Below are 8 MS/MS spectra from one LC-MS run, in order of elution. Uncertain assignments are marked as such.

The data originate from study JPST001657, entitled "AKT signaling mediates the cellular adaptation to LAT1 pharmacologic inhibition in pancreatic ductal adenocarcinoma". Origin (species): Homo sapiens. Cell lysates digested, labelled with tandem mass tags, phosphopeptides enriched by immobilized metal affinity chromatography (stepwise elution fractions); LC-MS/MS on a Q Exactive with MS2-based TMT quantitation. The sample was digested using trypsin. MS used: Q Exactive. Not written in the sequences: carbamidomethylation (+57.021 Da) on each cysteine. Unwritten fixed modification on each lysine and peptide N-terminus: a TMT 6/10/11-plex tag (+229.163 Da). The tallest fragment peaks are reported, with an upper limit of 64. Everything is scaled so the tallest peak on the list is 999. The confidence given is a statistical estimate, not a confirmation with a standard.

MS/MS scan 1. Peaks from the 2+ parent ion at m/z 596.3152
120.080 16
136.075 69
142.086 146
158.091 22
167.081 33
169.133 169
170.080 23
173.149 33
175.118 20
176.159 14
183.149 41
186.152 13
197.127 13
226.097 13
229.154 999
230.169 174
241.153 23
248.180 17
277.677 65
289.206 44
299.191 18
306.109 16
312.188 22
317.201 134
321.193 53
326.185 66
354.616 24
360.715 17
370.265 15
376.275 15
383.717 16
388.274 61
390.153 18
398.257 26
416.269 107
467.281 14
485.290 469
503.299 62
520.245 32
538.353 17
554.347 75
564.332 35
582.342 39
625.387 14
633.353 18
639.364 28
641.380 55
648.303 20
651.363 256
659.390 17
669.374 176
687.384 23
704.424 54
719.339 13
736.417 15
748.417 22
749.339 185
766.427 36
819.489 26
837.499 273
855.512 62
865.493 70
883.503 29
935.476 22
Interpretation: SVSPS[+79.9663]PVPL
Confidence: tentative, 60%
Close rivals: SVS[+79.9663]PSPVPL (tentative, 40%)
From protein: Kinesin-like protein KIF23 (KIF23, Q02241) | Protein's organism: Homo sapiens | Measured neutral mass: 1190.616 Da
Labelled peaks under the best match:
120.080 16 ?
136.075 69 ?
142.086 146 ?
158.091 22 ?
167.081 33 ?
169.133 169 int PV-CO
170.080 23 ?
173.149 33 ?
175.118 20 ?
176.159 14 ?
183.149 41 ?
186.152 13 ?
197.127 13 int PV
226.097 13 ?
229.154 999 y_2
230.169 174 intact tag
241.153 23 ?
248.180 17 ?
277.677 65 ?
289.206 44 a_1
299.191 18 ?
306.109 16 ?
312.188 22 ?
317.201 134 b_1
321.193 53 ?
326.185 66 ?
354.616 24 ?
360.715 17 ?
370.265 15 ?
376.275 15 ?
383.717 16 ?
388.274 61 a_2
390.153 18 ?
398.257 26 b_2-H2O
416.269 107 b_2
467.281 14 ?
485.290 469 b_3-H2O
503.299 62 b_3
520.245 32 ?
538.353 17 ?
554.347 75 ?
564.332 35 ?
582.342 39 b_4-H2O
625.387 14 ?
633.353 18 ?
639.364 28 ?
641.380 55 ?
648.303 20 ?
651.363 256 ?
659.390 17 ?
669.374 176 b_5-H3PO4
687.384 23 ?
704.424 54 ?
719.339 13 ?
736.417 15 ?
748.417 22 ?
749.339 185 b_5-H2O
766.427 36 b_6-H3PO4
819.489 26 ?
837.499 273 ?
855.512 62 ?
865.493 70 b_7-H3PO4
883.503 29 ?
935.476 22 ?

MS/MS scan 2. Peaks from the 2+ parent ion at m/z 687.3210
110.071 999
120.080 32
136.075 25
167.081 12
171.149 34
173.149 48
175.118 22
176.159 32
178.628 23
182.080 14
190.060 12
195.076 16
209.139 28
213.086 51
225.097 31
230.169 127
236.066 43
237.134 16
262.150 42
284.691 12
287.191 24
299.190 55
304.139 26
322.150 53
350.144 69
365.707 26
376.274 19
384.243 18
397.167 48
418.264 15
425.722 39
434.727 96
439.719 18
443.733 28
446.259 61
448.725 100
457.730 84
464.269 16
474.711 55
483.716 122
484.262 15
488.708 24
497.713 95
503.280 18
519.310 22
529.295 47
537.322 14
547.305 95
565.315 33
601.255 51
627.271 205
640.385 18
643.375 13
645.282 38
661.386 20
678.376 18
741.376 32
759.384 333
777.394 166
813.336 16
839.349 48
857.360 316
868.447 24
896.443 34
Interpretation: S[+79.9663]FTPDHVVY
Confidence: fairly confident, 95%
Modified residues: phosphorylation on S1 | Calculated mass: 1372.6267 Da | Bond coverage: 5 of 8 | From protein: Caveolae-associated protein 1 (CAVIN1, Q6NZI2) | Protein's organism: Homo sapiens | Measured neutral mass: 1372.627 Da
Labelled peaks:
110.071 999 Imm-H
120.080 32 Imm-F
136.075 25 Imm-Y
167.081 12 ?
171.149 34 ?
173.149 48 ?
175.118 22 ?
176.159 32 ?
178.628 23 ?
182.080 14 y_1
190.060 12 ?
195.076 16 ?
209.139 28 int HV-CO
213.086 51 int PD
225.097 31 ?
230.169 127 intact tag
236.066 43 ?
237.134 16 int HV
262.150 42 ?
284.691 12 ?
287.191 24 ?
299.190 55 ?
304.139 26 ?
322.150 53 ?
350.144 69 int PDH
365.707 26 ?
376.274 19 ?
384.243 18 ?
397.167 48 b_1
418.264 15 ?
425.722 39 ?
434.727 96 ?
439.719 18 ?
443.733 28 ?
446.259 61 b_2-H3PO4
448.725 100 b_6-H3PO4++
457.730 84 ?
464.269 16 ?
474.711 55 ?
483.716 122 ?
484.262 15 ?
488.708 24 b_6-H2O++
497.713 95 b_6++
503.280 18 ?
519.310 22 ?
529.295 47 ?
537.322 14 ?
547.305 95 b_3-H3PO4
565.315 33 ?
601.255 51 ?
627.271 205 b_3-H2O
640.385 18 ?
643.375 13 ?
645.282 38 b_3
661.386 20 ?
678.376 18 ?
741.376 32 ?
759.384 333 b_5-H3PO4
777.394 166 ?
813.336 16 ?
839.349 48 b_5-H2O
857.360 316 b_5
868.447 24 ?
896.443 34 b_6-H3PO4

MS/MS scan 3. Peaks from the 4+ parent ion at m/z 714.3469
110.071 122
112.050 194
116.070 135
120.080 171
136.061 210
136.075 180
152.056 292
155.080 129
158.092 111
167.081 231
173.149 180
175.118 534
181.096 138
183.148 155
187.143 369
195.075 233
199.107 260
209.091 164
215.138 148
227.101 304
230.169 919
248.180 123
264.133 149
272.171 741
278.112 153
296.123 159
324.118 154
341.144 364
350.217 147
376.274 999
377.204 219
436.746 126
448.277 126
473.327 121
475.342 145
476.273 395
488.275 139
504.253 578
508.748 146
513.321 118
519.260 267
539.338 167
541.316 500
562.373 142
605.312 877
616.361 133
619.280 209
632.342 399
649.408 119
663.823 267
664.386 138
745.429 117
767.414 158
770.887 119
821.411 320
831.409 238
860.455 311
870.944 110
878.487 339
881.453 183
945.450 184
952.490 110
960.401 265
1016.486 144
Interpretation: DSSIIDPGTEQDLPS[+79.9663]PENSSVK via the M+1 peak
Confidence: tentative, 55%
Close rivals: DSSIIDPGT[+79.9663]EQDLPSPENSSVK via the M+1 peak (doubtful, 20%); DSSIIDPGT[+79.9663]EQDLPSPEN[+0.9840]SSVK (doubtful, 10%)
From protein: Ubiquitin carboxyl-terminal hydrolase 34 (USP34, Q70CQ2) | Protein's organism: Homo sapiens | Measured neutral mass: 2853.358 Da (M+1 peak)
Labelled peaks under the best match:
110.071 122 ?
112.050 194 ?
116.070 135 ?
120.080 171 ?
136.061 210 ?
136.075 180 ?
152.056 292 ?
155.080 129 ?
158.092 111 ?
167.081 231 ?
173.149 180 ?
175.118 534 ?
181.096 138 ?
183.148 155 ?
187.143 369 ?
195.075 233 ?
199.107 260 ?
209.091 164 ?
215.138 148 ?
227.101 304 ?
230.169 919 intact tag
248.180 123 ?
264.133 149 ?
272.171 741 ?
278.112 153 ?
296.123 159 ?
324.118 154 ?
341.144 364 ?
350.217 147 ?
376.274 999 y_1
377.204 219 ?
436.746 126 ?
448.277 126 ?
473.327 121 ?
475.342 145 y_2
476.273 395 ?
488.275 139 ?
504.253 578 ?
508.748 146 ?
513.321 118 ?
519.260 267 b_3
539.338 167 ?
541.316 500 ?
562.373 142 y_3
605.312 877 ?
616.361 133 ?
619.280 209 ?
632.342 399 b_4
649.408 119 y_4
663.823 267 ?
664.386 138 ?
745.429 117 b_5
767.414 158 ?
770.887 119 ?
821.411 320 ?
831.409 238 ?
860.455 311 b_6
870.944 110 ?
878.487 339 ?
881.453 183 ?
945.450 184 ?
952.490 110 ?
960.401 265 ?
1016.486 144 ?

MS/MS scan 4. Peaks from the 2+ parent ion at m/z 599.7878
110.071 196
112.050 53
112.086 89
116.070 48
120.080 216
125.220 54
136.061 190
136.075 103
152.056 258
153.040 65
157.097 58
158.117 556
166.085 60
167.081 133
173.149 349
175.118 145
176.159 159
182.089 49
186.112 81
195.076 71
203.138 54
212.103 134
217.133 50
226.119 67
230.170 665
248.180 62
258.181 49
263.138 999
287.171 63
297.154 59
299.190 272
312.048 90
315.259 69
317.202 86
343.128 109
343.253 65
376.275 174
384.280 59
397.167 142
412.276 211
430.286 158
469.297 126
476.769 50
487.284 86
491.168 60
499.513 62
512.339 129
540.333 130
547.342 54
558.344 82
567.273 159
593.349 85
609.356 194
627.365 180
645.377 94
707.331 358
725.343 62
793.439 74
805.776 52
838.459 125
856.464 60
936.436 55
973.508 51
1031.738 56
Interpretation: S[+79.9663]IGASPNPF
Confidence: confident, 99%
Modified residues: phosphorylation on S1 | Calculated mass: 1197.5634 Da | Bond coverage: 5 of 8 | From protein: DNA polymerase alpha catalytic subunit (POLA1, P09884) | Protein's organism: Homo sapiens | Measured neutral mass: 1197.561 Da
Labelled peaks:
110.071 196 ?
112.050 53 ?
112.086 89 ?
116.070 48 ?
120.080 216 Imm-F
125.220 54 ?
136.061 190 ?
136.075 103 ?
152.056 258 ?
153.040 65 ?
157.097 58 ?
158.117 556 ?
166.085 60 y_1
167.081 133 ?
173.149 349 ?
175.118 145 ?
176.159 159 ?
182.089 49 ?
186.112 81 ?
195.076 71 ?
203.138 54 ?
212.103 134 ?
217.133 50 ?
226.119 67 ?
230.170 665 intact tag
248.180 62 ?
258.181 49 ?
263.138 999 y_2
287.171 63 ?
297.154 59 ?
299.190 272 ?
312.048 90 ?
315.259 69 ?
317.202 86 ?
343.128 109 ?
343.253 65 ?
376.275 174 ?
384.280 59 ?
397.167 142 b_1
412.276 211 b_2-H3PO4
430.286 158 ?
469.297 126 b_3-H3PO4
476.769 50 ?
487.284 86 ?
491.168 60 ?
499.513 62 ?
512.339 129 ?
540.333 130 b_4-H3PO4
547.342 54 ?
558.344 82 ?
567.273 159 b_3
593.349 85 ?
609.356 194 ?
627.365 180 b_5-H3PO4
645.377 94 ?
707.331 358 b_5-H2O
725.343 62 b_5
793.439 74 ?
805.776 52 ?
838.459 125 b_7-H3PO4
856.464 60 ?
936.436 55 b_7
973.508 51 ?
1031.738 56 ?

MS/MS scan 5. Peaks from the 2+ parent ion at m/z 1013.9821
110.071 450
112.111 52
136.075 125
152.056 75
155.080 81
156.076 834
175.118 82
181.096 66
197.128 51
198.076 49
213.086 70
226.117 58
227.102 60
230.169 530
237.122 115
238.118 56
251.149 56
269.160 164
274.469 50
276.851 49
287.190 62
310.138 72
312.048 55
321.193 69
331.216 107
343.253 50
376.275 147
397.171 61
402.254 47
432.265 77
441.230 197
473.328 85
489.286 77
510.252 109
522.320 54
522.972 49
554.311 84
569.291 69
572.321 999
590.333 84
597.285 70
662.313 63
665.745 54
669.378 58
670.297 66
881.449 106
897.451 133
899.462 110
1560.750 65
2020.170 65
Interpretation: TTGT[+79.9663]PPDSSLVTYELH
Confidence: tentative, 60%
Close rivals: TTGTPPDS[+79.9663]SLVTYELH (doubtful, 20%); TTGTPPDSS[+79.9663]LVTYELH (doubtful, 15%)
From protein: Dynactin subunit 2 (DCTN2, Q13561) | Protein's organism: Homo sapiens | Measured neutral mass: 2025.950 Da
Labelled peaks under the best match:
110.071 450 Imm-H
112.111 52 ?
136.075 125 Imm-Y
152.056 75 ?
155.080 81 ?
156.076 834 y_1
175.118 82 ?
181.096 66 ?
197.128 51 ?
198.076 49 ?
213.086 70 int PD
226.117 58 ?
227.102 60 ?
230.169 530 intact tag
237.122 115 ?
238.118 56 ?
251.149 56 y_2-H2O
269.160 164 y_2
274.469 50 ?
276.851 49 ?
287.190 62 ?
310.138 72 int PPD
312.048 55 ?
321.193 69 ?
331.216 107 b_1
343.253 50 ?
376.275 147 ?
397.171 61 int PPDS
402.254 47 ?
432.265 77 b_2
441.230 197 ?
473.328 85 ?
489.286 77 b_3
510.252 109 ?
522.320 54 ?
522.972 49 ?
554.311 84 ?
569.291 69 ?
572.321 999 b_4-H3PO4
590.333 84 ?
597.285 70 int PPDSSL
662.313 63 y_5
665.745 54 ?
669.378 58 b_5-H3PO4
670.297 66 b_4
881.449 106 b_7-H3PO4
897.451 133 ?
899.462 110 ?
1560.750 65 ?
2020.170 65 ?

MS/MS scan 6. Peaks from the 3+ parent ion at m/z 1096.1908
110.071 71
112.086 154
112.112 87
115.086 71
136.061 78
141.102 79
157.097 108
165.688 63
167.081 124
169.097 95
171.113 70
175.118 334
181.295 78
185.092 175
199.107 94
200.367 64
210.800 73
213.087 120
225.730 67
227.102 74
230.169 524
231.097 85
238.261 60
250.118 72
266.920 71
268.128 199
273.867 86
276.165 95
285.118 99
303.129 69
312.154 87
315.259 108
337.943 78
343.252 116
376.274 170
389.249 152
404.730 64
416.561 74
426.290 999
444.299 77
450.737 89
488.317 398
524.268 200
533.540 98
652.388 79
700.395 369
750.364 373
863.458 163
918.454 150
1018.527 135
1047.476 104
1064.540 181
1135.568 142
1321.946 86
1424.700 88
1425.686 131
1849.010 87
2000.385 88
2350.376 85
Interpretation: IT[+79.9663]PEPAVSNTEEPSTTSTASNYPDVLTR
Confidence: fairly confident, 90%
Modified residues: phosphorylation on T2 | Calculated mass: 3285.5493 Da | Bond coverage: 13 of 27 | From protein: Nuclear pore complex protein Nup153 (NUP153, P49790) | Protein's organism: Homo sapiens | Measured neutral mass: 3285.551 Da
Labelled peaks:
110.071 71 ?
112.086 154 Imm-R-NH3
112.112 87 ?
115.086 71 ?
136.061 78 ?
141.102 79 int PA-CO
157.097 108 int PS-CO
165.688 63 ?
167.081 124 int PS-H2O
169.097 95 int PA
171.113 70 int AV
175.118 334 y_1
181.295 78 ?
185.092 175 int PS
199.107 94 int PE-CO
200.367 64 ?
210.800 73 ?
213.087 120 int PD
225.730 67 ?
227.102 74 int PE
230.169 524 intact tag
231.097 85 int TE
238.261 60 ?
250.118 72 ?
266.920 71 ?
268.128 199 ?
273.867 86 ?
276.165 95 y_2
285.118 99 int SNT-H2O
303.129 69 int SNT
312.154 87 int PDV
315.259 108 a_1
337.943 78 ?
343.252 116 b_1
376.274 170 ?
389.249 152 y_3
404.730 64 ?
416.561 74 ?
426.290 999 b_2-H3PO4
444.299 77 ?
450.737 89 ?
488.317 398 y_4
524.268 200 b_2
533.540 98 ?
652.388 79 b_4-H3PO4
700.395 369 y_6
750.364 373 b_4
863.458 163 y_7
918.454 150 b_6
1018.527 135 ?
1047.476 104 ?
1064.540 181 y_9
1135.568 142 y_10
1321.946 86 ?
1424.700 88 y_13
1425.686 131 ?
1849.010 87 ?
2000.385 88 ?
2350.376 85 ?

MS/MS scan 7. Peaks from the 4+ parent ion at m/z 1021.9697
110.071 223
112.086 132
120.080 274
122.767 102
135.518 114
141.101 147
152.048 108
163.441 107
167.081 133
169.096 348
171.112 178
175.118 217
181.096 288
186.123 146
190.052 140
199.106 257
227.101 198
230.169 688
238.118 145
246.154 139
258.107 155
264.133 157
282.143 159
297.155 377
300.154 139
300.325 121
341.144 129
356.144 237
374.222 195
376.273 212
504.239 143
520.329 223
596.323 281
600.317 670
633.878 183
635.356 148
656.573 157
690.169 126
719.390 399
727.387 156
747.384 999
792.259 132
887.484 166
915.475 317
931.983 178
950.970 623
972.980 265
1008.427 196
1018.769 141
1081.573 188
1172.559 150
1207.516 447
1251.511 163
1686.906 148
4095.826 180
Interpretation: GSPEFPAQET[+79.9663]PTTFPEEAPTVSPAVAQSNSSEEEAR via the M+1 peak
Confidence: tentative, 40%
Close rivals: GSPEFPAQETPTTFPEEAPTVS[+79.9663]PAVAQSNSSEEEAR via the M+1 peak (doubtful, 35%); GSPEFPAQETPT[+79.9663]TFPEEAPTVSPAVAQSNSSEEEAR via the M+1 peak (doubtful, 5%); GSPEFPAQETPTT[+79.9663]FPEEAPTVSPAVAQSNSSEEEAR via the M+1 peak (doubtful, 5%)
From protein: Protein PRRC2B (PRRC2B, Q5JSZ5) | Protein's organism: Homo sapiens | Measured neutral mass: 4083.850 Da (M+1 peak)
Labelled peaks under the best match:
110.071 223 ?
112.086 132 Imm-R-NH3
120.080 274 Imm-F
122.767 102 ?
135.518 114 ?
141.101 147 ?
152.048 108 ?
163.441 107 ?
167.081 133 ?
169.096 348 ?
171.112 178 ?
175.118 217 y_1
181.096 288 ?
186.123 146 ?
190.052 140 ?
199.106 257 ?
227.101 198 ?
230.169 688 intact tag
238.118 145 ?
246.154 139 y_2
258.107 155 ?
264.133 157 ?
282.143 159 int PTT-H2O
297.155 377 int PAQ
300.154 139 int PTT
300.325 121 ?
341.144 129 ?
356.144 237 int PEE
374.222 195 b_2
376.273 212 ?
504.239 143 y_4
520.329 223 ?
596.323 281 ?
600.317 670 b_4
633.878 183 ?
635.356 148 ?
656.573 157 ?
690.169 126 ?
719.390 399 a_5
727.387 156 ?
747.384 999 b_5
792.259 132 ?
887.484 166 a_7
915.475 317 b_7
931.983 178 ?
950.970 623 ?
972.980 265 ?
1008.427 196 y_9
1018.769 141 ?
1081.573 188 ?
1172.559 150 ?
1207.516 447 y_11
1251.511 163 ?
1686.906 148 ?
4095.826 180 ?

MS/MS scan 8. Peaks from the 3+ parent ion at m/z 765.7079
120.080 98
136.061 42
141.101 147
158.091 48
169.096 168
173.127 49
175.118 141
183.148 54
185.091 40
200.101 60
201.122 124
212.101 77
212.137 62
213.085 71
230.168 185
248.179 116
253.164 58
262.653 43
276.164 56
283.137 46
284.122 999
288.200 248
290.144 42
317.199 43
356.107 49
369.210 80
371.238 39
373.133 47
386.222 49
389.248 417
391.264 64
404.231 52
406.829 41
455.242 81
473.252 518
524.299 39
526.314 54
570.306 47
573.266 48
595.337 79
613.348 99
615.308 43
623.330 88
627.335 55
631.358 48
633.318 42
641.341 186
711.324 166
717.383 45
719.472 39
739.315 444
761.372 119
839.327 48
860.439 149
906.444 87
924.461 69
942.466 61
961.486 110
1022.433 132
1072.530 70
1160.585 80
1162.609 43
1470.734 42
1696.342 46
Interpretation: SSS[+79.9663]PAPADIAQTVQEDLRT
Confidence: fairly confident, 95%
Modified residues: phosphorylation on S3 | Calculated mass: 2294.0994 Da | Bond coverage: 11 of 18 | From protein: Ras GTPase-activating protein-binding protein 1 (G3BP1, Q13283) | Protein's organism: Homo sapiens | Measured neutral mass: 2294.102 Da
Labelled peaks:
120.080 98 ?
136.061 42 ?
141.101 147 ?
158.091 48 ?
169.096 168 ?
173.127 49 ?
175.118 141 ?
183.148 54 ?
185.091 40 ?
200.101 60 ?
201.122 124 ?
212.101 77 ?
212.137 62 ?
213.085 71 ?
230.168 185 intact tag
248.179 116 ?
253.164 58 ?
262.653 43 ?
276.164 56 y_2
283.137 46 ?
284.122 999 int PAD
288.200 248 ?
290.144 42 ?
317.199 43 b_1
356.107 49 ?
369.210 80 ?
371.238 39 y_3-H2O
373.133 47 int QED
386.222 49 b_2-H2O
389.248 417 y_3
391.264 64 ?
404.231 52 b_2
406.829 41 ?
455.242 81 ?
473.252 518 b_3-H3PO4
524.299 39 ?
526.314 54 ?
570.306 47 b_4-H3PO4
573.266 48 ?
595.337 79 ?
613.348 99 ?
615.308 43 y_5-H2O
623.330 88 ?
627.335 55 ?
631.358 48 ?
633.318 42 y_5
641.341 186 b_5-H3PO4
711.324 166 a_5
717.383 45 ?
719.472 39 ?
739.315 444 b_5
761.372 119 y_6
839.327 48 ?
860.439 149 y_7
906.444 87 ?
924.461 69 b_8-H3PO4
942.466 61 ?
961.486 110 y_8
1022.433 132 b_8
1072.530 70 ?
1160.585 80 y_10
1162.609 43 ?
1470.734 42 ?
1696.342 46 ?